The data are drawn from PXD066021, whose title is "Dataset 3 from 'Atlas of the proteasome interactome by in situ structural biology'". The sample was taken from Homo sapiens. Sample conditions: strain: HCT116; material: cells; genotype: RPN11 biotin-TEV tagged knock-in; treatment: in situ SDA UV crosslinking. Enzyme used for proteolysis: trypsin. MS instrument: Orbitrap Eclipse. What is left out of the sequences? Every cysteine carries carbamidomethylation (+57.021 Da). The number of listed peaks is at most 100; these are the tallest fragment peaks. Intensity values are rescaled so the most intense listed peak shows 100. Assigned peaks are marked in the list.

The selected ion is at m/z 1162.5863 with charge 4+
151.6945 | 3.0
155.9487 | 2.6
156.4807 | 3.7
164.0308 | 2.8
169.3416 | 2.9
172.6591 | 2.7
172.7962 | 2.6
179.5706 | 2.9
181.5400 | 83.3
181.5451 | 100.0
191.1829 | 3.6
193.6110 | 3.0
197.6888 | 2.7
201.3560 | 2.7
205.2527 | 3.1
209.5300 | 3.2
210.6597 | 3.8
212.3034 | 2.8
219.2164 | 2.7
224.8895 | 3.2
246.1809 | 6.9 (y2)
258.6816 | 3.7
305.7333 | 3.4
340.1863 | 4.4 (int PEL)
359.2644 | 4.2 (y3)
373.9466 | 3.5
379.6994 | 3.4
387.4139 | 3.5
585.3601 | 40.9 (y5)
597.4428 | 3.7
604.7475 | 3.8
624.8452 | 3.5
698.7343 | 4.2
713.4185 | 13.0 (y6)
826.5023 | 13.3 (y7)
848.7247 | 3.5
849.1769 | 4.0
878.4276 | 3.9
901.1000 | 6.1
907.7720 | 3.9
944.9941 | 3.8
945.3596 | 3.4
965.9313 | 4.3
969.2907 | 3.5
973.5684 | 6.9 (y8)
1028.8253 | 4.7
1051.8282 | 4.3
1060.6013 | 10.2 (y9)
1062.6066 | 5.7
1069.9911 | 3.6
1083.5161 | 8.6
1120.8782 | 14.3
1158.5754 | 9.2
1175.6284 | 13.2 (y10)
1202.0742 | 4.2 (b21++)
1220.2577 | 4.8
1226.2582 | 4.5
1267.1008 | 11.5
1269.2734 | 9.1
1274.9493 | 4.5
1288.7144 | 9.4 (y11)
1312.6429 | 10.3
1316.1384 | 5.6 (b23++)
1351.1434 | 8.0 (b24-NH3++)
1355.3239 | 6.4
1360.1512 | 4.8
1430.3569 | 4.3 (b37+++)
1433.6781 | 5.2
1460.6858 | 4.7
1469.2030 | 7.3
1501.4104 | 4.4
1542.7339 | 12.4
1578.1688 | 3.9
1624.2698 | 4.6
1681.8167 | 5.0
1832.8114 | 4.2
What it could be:
1) DWGKPGDLWNLGIQWHVPSSEEVSFAFYLLDSFLQPELVK 0.90
Chemical formula: C221H316N50O61
Theoretical neutral mass: 4646.3162 Da
Mass error: -0.0 ppm
Matched intensity: 24%
Cleavages seen: 11 of 39
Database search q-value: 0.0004
Protein: Proteasome activator complex subunit 4 (PSME4, Q14997)
Order taken from the database: D1-E21, E22-V23, S24-L29, P36-E37, V39-K40